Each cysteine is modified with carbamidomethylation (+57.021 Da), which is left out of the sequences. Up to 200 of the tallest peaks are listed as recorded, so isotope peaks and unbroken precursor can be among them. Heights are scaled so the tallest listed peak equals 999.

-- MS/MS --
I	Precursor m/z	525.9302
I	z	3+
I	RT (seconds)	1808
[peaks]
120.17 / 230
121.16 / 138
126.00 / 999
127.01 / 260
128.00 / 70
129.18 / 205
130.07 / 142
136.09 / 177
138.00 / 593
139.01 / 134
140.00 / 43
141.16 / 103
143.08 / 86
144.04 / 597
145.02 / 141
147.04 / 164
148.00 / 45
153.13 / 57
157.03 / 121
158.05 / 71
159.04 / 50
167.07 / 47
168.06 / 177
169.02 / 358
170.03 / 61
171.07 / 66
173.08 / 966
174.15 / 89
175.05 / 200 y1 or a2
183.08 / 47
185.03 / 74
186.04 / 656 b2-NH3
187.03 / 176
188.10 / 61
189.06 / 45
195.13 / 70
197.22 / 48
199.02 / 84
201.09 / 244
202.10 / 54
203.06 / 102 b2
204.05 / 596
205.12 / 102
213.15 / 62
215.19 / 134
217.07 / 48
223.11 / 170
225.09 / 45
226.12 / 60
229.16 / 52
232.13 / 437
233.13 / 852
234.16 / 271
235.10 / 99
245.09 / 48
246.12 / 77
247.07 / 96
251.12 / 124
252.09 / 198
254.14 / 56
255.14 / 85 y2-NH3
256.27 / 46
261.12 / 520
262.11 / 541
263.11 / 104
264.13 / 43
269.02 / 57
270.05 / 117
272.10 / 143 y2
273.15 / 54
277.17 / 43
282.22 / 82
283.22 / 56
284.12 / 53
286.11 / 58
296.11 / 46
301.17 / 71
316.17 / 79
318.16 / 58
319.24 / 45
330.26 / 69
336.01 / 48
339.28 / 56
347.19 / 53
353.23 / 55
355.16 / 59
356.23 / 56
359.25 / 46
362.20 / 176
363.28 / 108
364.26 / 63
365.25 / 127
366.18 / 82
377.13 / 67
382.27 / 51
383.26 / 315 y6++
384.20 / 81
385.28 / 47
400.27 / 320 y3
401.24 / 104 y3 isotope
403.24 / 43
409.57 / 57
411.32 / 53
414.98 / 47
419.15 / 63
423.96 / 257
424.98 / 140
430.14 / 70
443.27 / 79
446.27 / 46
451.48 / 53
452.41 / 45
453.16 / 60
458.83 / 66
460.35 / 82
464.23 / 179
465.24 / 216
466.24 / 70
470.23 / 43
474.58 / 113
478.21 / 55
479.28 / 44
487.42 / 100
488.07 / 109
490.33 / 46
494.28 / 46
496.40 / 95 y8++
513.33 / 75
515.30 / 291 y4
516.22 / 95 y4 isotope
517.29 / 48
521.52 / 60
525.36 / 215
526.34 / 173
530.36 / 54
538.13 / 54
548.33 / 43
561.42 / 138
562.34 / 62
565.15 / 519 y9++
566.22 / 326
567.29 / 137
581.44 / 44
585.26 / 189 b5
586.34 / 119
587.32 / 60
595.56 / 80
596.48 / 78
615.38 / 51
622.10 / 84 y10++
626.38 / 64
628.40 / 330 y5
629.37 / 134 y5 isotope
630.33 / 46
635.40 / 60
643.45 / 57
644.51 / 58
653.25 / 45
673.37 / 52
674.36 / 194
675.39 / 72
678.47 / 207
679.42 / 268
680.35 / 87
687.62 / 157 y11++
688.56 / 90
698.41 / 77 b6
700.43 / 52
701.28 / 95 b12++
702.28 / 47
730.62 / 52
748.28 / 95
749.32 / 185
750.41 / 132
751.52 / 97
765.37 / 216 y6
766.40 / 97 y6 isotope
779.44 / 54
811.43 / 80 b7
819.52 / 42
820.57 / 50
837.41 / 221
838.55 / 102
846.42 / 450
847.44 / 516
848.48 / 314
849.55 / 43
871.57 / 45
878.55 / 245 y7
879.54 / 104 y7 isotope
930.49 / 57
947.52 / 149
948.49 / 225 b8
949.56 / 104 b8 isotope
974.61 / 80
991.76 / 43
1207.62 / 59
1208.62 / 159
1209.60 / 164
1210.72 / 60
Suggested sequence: N(deam)SMNHIIHIDQPR
Probability: 0.95
Alternative assignments: none
Theoretical neutral mass: 1574.7624 Da
Precursor mass error: +4.1 ppm
Order not shown by the fragments: N1-S2

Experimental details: The sample was prepared from Sus scrofa domesticus. Proteins were digested with trypsin. Acquisition details: instrument Orbitrap Fusion, fragmentation HCD. MS2 resolution: low (0.5 m/z tolerance).